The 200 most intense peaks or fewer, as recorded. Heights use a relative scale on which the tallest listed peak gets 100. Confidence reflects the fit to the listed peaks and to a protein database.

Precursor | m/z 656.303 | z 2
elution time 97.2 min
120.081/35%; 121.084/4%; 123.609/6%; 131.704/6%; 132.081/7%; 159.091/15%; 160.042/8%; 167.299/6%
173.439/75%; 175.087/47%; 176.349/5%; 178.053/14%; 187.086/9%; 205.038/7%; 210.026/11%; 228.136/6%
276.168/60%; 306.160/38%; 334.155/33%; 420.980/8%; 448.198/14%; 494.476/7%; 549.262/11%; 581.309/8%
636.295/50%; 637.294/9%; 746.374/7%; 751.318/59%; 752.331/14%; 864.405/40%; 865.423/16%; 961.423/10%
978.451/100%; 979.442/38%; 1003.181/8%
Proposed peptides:
1) FWNLDSASDTR [99%]
Elemental formula: C57H82N16O20; Calculated mass: 1310.5891 Da; Share of listed intensity explained: 61%; Cleavages seen: 6 of 10; Protein match: WD repeat-containing protein 62 (Wdr62, Q3U3T8); Location: 439-449; Measured neutral mass: 1310.591 Da
Peak annotations:
120.08: immonium F
121.08: immonium F M+1
159.09: immonium W
228.14: int NL
276.17: y(2)
306.16: a(2)
334.16: b(2)
448.20: b(3)
549.26: y(5)
636.30: y(6)
637.29: y(6) M+1
751.32: y(7)
864.41: y(8)
961.42: y(9)-NH3
978.45: y(9)

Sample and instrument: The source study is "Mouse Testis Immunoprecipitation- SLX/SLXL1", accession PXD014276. In terms of species, the sample is from Mus musculus. Recorded for this sample: material: testis lysate; treatment: SLX/SLXL1 antibody immunoprecipitation. Peptides were generated by digestion with trypsin. Peptide fragmentation: HCD.